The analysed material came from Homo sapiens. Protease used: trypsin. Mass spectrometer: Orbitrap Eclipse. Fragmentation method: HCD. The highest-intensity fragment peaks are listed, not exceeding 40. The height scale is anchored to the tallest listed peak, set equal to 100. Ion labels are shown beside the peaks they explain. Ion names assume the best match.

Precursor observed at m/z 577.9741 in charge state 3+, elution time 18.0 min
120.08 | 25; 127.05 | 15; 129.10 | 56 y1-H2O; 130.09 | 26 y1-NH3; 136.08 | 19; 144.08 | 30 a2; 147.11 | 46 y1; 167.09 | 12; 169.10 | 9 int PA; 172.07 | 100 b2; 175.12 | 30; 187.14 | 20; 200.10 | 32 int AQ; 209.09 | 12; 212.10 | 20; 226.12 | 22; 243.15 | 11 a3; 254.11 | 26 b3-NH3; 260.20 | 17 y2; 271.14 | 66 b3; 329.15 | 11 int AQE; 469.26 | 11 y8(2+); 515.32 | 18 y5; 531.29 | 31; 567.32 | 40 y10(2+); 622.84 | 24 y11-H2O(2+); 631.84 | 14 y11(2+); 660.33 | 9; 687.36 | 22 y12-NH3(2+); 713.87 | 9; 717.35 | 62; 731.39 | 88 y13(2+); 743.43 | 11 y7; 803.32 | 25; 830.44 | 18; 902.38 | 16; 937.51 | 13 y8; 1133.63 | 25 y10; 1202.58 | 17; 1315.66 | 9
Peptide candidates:
#1 NGVAQEPVH[+57.0215]LDSPAIK: 90%
Modified residues: carbamidomethylation on H9
Precursor error: +3.1 ppm
Explained intensity: 65%
Order not shown by the fragments: N1-G2, A4-Q5, P7-V8, L10-D11, S12-A14